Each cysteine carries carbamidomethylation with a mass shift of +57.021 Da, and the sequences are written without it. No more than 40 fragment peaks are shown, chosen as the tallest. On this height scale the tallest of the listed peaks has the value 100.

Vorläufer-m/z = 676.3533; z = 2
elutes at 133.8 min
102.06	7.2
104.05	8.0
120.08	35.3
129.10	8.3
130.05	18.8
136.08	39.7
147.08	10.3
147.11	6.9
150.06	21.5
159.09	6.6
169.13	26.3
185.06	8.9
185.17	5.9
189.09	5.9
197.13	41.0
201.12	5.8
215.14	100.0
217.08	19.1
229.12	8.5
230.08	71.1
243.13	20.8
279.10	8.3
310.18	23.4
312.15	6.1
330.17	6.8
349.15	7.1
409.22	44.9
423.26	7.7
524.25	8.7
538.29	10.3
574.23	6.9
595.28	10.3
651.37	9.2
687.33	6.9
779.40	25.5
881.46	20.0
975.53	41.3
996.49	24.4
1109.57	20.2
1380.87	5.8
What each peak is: 147.11 y1 | 310.18 y2 | 423.26 y3 | 538.29 y4 | 651.37 y5 | 881.46 y7 | 996.49 y8 | 1109.57 y9 | 243.13 b2 | 129.10 y1-H2O | 102.06 a1 | 215.14 a2 | 312.15 int(LDT-H2O) | 330.17 int(LDT) | 136.08 imm. Y
Peptide matches: {"ELLDTELDLYK": "high, 99%"}
Modifications: none; Bond coverage: 8 of 10; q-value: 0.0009; Protein match: RNA-binding protein 26 (RBM26, Q5T8P6); Residues: 813-823

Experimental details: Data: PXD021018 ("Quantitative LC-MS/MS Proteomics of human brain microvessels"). Sample source (organism): Homo sapiens. Sample details: material: brain microvessels; extract: tryptic peptides (FASP). Digestion was done with trypsin. Fragmentation was carried out by HCD, with Q Exactive HF as the instrument.